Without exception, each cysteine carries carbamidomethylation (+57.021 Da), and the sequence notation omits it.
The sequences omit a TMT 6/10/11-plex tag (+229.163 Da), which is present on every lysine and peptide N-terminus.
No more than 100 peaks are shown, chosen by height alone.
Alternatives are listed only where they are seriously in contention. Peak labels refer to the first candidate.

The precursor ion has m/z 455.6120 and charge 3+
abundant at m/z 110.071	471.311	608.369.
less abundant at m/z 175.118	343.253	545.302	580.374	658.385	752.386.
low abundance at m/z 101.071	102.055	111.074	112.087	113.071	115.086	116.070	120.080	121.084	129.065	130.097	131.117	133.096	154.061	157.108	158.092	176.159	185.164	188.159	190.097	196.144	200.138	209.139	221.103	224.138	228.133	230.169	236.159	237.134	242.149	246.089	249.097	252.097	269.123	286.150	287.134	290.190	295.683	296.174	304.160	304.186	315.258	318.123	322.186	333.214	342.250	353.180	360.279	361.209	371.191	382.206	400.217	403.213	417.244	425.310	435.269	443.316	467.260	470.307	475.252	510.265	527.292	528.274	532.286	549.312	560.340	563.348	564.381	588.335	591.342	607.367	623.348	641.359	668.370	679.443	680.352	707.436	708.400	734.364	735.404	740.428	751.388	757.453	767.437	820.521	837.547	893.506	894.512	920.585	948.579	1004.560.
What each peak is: y1+ 175.118 | y2+ 304.160 | y3+ 417.244 | y4+ 545.302 | y5+ 658.385 | y6+ 757.453 | y7+ 894.512 | b1+ 343.253 | b2+ 471.311 | b3+ 608.369 | b4+ 707.436 | b5+ 820.521 | b6+ 948.579 | y1-H2O+ 157.108 | y1-NH3+ 158.092 | y2-H2O+ 286.150 | y2-NH3+ 287.134 | y3-NH3+ 400.217 | y4-H2O+ 527.292 | y4-NH3+ 528.274 | y5-NH3+ 641.359 | y6-NH3+ 740.428 | y8-H2O+ 1004.560 | b3-NH3+ 591.342 | b3-H2O++ 295.683 | b3-NH3++ 296.174 | a1+ 315.258 | a2+ 443.316 | a3+ 580.374 | a4+ 679.443 | a6+ 920.585 | int HV-CO 209.139 | int HV 237.134 | int LQ 242.149 | int QLE-H2O 353.180 | int QLE 371.191 | immonium Q 101.071 | immonium E 102.055 | immonium H 110.071 | immonium R-NH3 112.087 | whole tag 230.169 | immonium H iso1 111.074
First choice: LQHVLQLER - 0.99
PTMs: only the fixed ones
Chemical formula: C58[13C]4H106N17[15N]O16
Theoretical neutral mass: 1363.8139 Da
Error: +0.2 ppm
Order taken from the database: none

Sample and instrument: The biological material was derived from Nematostella vectensis. Recorded for this sample: material: decellularized mesoglea (extracellular matrix). The protease used was trypsin. The mass spectrometer used for acquisition was Q Exactive.